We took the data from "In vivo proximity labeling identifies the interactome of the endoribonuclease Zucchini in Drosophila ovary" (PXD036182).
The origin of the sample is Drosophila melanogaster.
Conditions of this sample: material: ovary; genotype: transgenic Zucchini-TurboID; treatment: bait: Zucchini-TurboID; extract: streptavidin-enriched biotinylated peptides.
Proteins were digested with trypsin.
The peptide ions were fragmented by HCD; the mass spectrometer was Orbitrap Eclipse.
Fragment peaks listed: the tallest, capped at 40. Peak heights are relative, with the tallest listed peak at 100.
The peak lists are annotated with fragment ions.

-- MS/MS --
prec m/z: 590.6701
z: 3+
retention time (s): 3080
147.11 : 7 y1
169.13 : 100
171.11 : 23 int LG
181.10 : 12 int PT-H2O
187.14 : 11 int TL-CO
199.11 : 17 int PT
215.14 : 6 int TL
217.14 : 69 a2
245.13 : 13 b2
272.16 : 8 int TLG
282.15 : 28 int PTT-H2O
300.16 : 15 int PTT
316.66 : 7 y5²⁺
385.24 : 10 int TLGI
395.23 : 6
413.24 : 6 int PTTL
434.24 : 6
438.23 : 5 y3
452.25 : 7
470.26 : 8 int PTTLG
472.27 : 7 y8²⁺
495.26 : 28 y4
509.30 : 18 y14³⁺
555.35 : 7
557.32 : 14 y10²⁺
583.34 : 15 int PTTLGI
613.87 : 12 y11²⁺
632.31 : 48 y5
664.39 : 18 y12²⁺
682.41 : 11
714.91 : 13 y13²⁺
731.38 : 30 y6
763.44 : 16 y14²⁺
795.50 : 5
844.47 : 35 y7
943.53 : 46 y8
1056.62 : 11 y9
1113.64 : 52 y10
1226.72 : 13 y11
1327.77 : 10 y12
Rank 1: LMPTTLGIVLVHGYQK (0.99)
Mods: none
Elemental formula: C82H136N20O21S
Mass error: -1.4 ppm
Share of listed intensity explained: 82%
Bonds covered: 13 of 15
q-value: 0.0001
Precursor neutral mass: 1768.988 Da